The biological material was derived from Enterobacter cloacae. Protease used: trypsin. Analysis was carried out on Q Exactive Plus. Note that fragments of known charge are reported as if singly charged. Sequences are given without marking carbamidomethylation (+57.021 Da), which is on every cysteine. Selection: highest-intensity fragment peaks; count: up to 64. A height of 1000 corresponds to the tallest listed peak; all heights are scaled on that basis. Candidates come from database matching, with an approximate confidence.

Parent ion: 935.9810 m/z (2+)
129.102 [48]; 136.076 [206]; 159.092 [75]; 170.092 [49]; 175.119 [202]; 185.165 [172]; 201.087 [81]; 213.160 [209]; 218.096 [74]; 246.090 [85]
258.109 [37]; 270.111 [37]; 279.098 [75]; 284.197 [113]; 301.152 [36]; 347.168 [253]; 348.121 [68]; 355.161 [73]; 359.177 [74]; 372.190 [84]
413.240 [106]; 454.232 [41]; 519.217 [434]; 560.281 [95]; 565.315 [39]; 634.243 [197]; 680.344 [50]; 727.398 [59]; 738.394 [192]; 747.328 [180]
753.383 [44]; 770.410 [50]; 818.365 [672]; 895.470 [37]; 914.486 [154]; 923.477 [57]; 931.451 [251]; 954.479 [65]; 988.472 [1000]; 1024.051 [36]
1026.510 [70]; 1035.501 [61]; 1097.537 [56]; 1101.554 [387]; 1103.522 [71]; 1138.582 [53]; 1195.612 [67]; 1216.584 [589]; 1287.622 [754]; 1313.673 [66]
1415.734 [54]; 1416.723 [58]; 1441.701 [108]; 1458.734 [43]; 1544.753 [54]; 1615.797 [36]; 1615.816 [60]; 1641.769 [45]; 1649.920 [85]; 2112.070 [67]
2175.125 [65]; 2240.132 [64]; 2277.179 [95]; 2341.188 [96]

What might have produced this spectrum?
VLAEK[+43.0058]ADLGIALDGDGDR - 90%

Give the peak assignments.
175.12 y1 | 185.17 a2 | 201.09 internal AE | 213.16 b2 | 284.20 b3 | 301.15 internal EK[+43.0058] | 347.17 y3 | 372.19 internal AEK[+43.0058] | 413.24 b4 | 519.22 y5 | 634.24 y6 | 747.33 y7 | 753.38 b7-NH3 | 770.41 b7 | 818.37 y8 | 923.48 b9-NH3 | 931.45 y9 | 988.47 y10 | 1101.55 y11 | 1216.58 y12 | 1287.62 y13 | 1441.70 y14-NH3 | 1458.73 y14 | 1641.77 y16-NH3

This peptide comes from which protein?
Phosphoglucosamine mutase (glmM, A0A3R8ZGT2), residues 229 to 246; it is shared, with other genes numbering 1.

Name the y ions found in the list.
y1, y3, y5, y6, y7, y8, y9, y10, y11, y12, y13 and y14.

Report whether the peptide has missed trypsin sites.
No, none.